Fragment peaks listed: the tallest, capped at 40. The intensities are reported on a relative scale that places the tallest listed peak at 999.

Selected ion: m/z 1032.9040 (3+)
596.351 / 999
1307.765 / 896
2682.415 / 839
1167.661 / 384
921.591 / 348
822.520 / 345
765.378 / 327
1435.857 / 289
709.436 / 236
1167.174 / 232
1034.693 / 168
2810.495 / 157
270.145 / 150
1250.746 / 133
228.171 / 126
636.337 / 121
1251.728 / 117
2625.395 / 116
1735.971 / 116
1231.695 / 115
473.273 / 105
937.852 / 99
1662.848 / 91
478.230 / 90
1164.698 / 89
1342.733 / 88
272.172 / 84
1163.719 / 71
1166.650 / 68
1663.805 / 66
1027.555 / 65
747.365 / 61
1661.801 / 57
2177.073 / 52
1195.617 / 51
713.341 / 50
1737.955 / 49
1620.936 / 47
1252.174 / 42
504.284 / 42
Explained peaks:
272.172	y2
596.351	y6
709.436	y7
822.520	y8
921.591	y9
1163.719	y11
1250.746	y12
1307.765	y13
1435.857	y14
473.273	b5
636.337	b6
765.378	b7
270.145	b3-H2O
747.365	b7-H2O
228.171	internal VK
478.230	internal KGYE
Ranking:
#1 STVKGYEPTASGLADALKGSEIVLIPAGVPR (0.90)
Formula: C138H230N36O44 | Calculated mass: 3095.6867 Da | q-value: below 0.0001 | Protein: Malate dehydrogenase (SMACR_08400, A0A8S8ZBS2) | Protein positions: 69-99 | Organism: Sordaria macrospora

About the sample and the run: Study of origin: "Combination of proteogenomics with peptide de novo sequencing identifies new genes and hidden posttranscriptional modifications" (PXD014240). Material from Sordaria macrospora was analysed. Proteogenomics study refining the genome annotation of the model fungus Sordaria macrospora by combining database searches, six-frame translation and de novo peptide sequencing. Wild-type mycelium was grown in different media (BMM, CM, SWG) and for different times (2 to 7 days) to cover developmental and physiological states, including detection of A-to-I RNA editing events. The sample: strain: R19027 (wild type); genotype: wild type; genome: PRJNA391581; material: mycelium; time: 7 days; medium: BMM liquid medium; method: trypsin digestion, pH 8. The digestion used trypsin.